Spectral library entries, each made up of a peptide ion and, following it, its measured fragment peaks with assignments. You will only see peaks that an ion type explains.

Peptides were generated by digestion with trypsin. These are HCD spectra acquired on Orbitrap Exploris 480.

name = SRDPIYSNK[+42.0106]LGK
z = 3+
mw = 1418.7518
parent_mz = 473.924
126.091,21% immonium K(ac)-NH3 | 129.102,16% y1-H2O+ | 130.086,3% y1-NH3+ |
136.075,100% immonium Y | 147.112,7% y1+ | 180.087,4% b3++ |
204.134,13% y2+ | 227.114,4% b2-NH3+ | 244.140,6% b2+ |
285.155,7% b5++ | 317.218,12% y3+ | 359.167,31% b3+ |
372.187,13% internal SNK[+42.0106] | 456.220,46% b4+ | 487.322,8% y4+ |
535.250,6% internal YSNK[+42.0106] | 541.309,29% a5+ | 569.304,54% b5+ |
601.365,13% y5+ | 671.378,4% y6-NH3+ | 688.399,35% y6+ |
704.369,6% a6+ | 732.367,5% b6+ | 833.451,4% y7-H2O+ |
851.459,21% y7+
Reliability: fairly high, 90%

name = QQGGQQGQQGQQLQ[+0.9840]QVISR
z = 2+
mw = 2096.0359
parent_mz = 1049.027
175.119,21% y1+ | 239.113,7% b2-H2O+ | 240.097,10% b2-NH3+ |
243.109,12% internal QGG | 257.125,13% b2+ | 262.151,44% y2+ |
297.119,18% b3-NH3+ | 314.146,13% b3+ | 354.141,15% b4-NH3+ |
371.167,15% b4+ | 375.234,37% y3+ | 442.204,6% internal QQGQ |
474.303,21% y4+ | 482.198,22% b5-NH3+ | 499.225,12% b5+ |
602.361,26% y5+ | 610.257,14% b6-NH3+ | 667.276,15% b7-NH3+ |
731.403,29% y6+ | 795.339,8% b8-NH3+ | 844.490,22% y7+ |
923.393,12% b9-NH3+ | 972.543,21% y8+ | 1040.018,100% parent-H2O++ |
1100.602,10% y9+ | 1157.627,65% y10+ | 1236.541,6% b12-NH3+ |
1268.662,9% y11-NH3+ | 1285.683,31% y11+ | 1413.744,9% y12+ |
1453.736,11% y13-NH3+ | 1470.758,47% y13+ | 1581.803,8% y14-NH3+ |
1598.815,16% y14+ | 1783.899,6% y16+ | 1840.916,14% y17+
Reliability: fairly high, 95%